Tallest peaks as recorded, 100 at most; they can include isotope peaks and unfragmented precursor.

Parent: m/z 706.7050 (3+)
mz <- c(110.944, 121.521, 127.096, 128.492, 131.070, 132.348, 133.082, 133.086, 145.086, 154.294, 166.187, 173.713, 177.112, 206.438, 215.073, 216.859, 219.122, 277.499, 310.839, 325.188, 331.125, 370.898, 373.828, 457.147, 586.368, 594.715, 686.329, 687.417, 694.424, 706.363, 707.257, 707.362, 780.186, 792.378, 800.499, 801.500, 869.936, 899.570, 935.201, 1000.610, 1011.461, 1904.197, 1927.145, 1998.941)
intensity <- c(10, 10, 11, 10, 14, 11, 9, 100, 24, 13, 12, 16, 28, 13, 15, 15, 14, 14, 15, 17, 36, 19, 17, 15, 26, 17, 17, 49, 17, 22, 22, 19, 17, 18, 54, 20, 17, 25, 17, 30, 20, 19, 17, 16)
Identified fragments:
b3 331.125
y5 586.368
y6 687.417
y7 800.499
y7 isotope 801.500
y8 899.570
y9 1000.610
Plausible peptides:
#1 TNDIAGDGTTTATVLTQAIVR (prob. 90%)
Modified residues: none
Chemical formula: C88H152N26O34
Theoretical neutral mass: 2117.0964 Da
Explained intensity: 26%
Cleavages seen: 6 of 20
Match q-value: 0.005
Source protein: Chaperonin GroEL (groEL, P0A335)
Protein positions: 80-100
Observed mass: 2117.093 Da

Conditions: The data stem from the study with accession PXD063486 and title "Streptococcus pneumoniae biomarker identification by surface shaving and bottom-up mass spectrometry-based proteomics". The sample comes from Streptococcus pneumoniae. Cells grown 18 h on Columbia blood agar, washed in PBS, immobilised in LPI flow cells, surface-shaved with trypsin 20 min, overnight digestion, desalted; nanoLC C18, 90 min gradient, Orbitrap DDA HCD, label-free quantification. Sample conditions: strain: CCUG 17113; material: intact cells (surface-shaved peptides); medium: Columbia agar with 5% horse blood; time: 18 h (stationary phase); extract: trypsin surface shaving; method: Orbitrap Fusion Lumos, DDA. The protein sample was treated with trypsin for digestion.